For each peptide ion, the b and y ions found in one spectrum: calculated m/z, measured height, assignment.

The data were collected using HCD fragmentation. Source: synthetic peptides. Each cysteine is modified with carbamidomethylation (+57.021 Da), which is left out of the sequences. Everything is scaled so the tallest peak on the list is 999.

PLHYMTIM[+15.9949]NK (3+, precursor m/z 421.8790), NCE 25
147.113 999 y1+
211.144 56 b2+
256.137 78 b4++
261.156 67 y2+
321.657 61 b5++
348.203 351 b3+
372.181 55 b6++
408.191 262 y3+
511.266 409 b4+
521.275 217 y4+
583.788 168 y9++
622.323 536 y5+
743.354 74 b6+
753.363 82 y6+

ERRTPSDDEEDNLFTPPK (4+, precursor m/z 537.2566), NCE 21
147.113 12 y1+
171.113 14 y3++
221.637 26 y4++
244.166 41 y2+
295.171 72 y5++
341.218 318 y3+
351.713 23 y6++
405.846 5 b10+++
408.734 15 y7++
421.709 9 b7++
442.266 344 y4+
444.188 21 b11+++
466.248 6 y8++
479.223 22 b8++
482.203 32 b12+++
519.897 67 b13+++
543.744 101 b9++
568.920 16 b14+++
589.334 475 y5+
602.603 56 b15+++
608.265 160 b10++
665.779 244 b11++
702.419 57 y6+
722.800 999 b12++
779.342 382 b13++
816.461 17 y7+
852.877 25 b14++
852.884 25 y15++
903.400 6 b15++
931.488 8 y8+

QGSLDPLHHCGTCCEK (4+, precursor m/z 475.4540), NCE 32
147.113 192 y1+
186.087 14 b2+
273.119 24 b3+
276.155 51 y2+
298.612 16 y4++
436.186 155 y3+
457.662 88 y7++
466.862 741 y11+++
501.230 54 b5+
505.204 226 y12+++
526.191 328 y8++
542.899 18 y13+++
594.721 895 y9++
596.217 260 y4+
651.263 286 y10++
697.264 102 y5+
699.789 999 y11++
754.286 202 y6+
757.303 280 y12++
813.845 53 y13++
914.316 316 y7+
1051.375 286 y8+
1188.434 28 y9+

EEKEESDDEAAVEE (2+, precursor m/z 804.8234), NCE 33
148.060 140 y1+
259.092 999 b2+
277.103 210 y2+
376.171 74 y3+
447.209 19 y4+
481.683 26 b8++
516.230 66 b4+
518.246 4 y5+
546.204 170 b9++
581.723 152 b10++
617.241 41 b11++
645.273 62 b5+
732.305 19 b6+
847.332 52 b7+
962.359 74 b8+
1091.401 74 b9+
1162.438 80 b10+
1233.475 189 b11+
1332.544 41 b12+

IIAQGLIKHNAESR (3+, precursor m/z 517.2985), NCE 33
175.119 108 y1+
227.175 181 b2+
262.151 62 y2+
298.213 31 b3+
357.170 45 y6++
391.194 18 y3+
421.217 46 y7++
462.231 31 y4+
477.759 46 y8++
534.301 26 y9++
562.812 249 y10++
576.274 101 y5+
626.841 90 y11++
662.360 999 y12++
713.333 221 y6+
718.902 183 y13++
841.427 143 y7+
954.512 70 y8+
1124.617 37 y10+

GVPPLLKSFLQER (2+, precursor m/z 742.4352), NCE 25
157.097 4 b2+
175.119 6 y1+
254.150 8 b3+
432.220 4 y3+
464.287 3 b5+
545.304 2 y4+
577.371 14 b6+
615.864 12 y10++
655.379 10 b12++
664.390 999 y11++
692.373 8 y5+
779.405 18 y6+
792.498 3 b8+
907.500 23 y7+
1020.584 11 y8+
1133.668 4 y9+
1230.720 31 y10+
1327.773 12 y11+

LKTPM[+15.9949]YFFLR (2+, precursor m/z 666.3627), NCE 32
175.119 126 y1+
242.186 983 b2+
288.203 30 y2+
343.234 565 b3+
435.271 73 y3+
446.723 32 y6++
495.249 722 y7++
545.773 275 y8++
582.340 118 y4+
609.821 160 y9++
745.403 252 y5+
892.439 99 y6+
897.454 10 b7+
989.491 999 y7+
1090.539 582 y8+
1157.606 7 b9+
1218.634 15 y9+

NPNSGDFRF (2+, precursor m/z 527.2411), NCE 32
166.086 104 y1+
212.103 300 b2+
292.645 4 y4++
321.156 5 y5++
322.187 203 y2+
326.146 48 b3+
364.672 11 y6++
413.178 57 b4+
421.693 9 y7++
444.702 14 b8++
469.256 999 y3+
470.220 561 y8++
584.283 192 y4+
641.304 397 y5+
728.336 775 y6+
842.379 531 y7+
939.432 41 y8+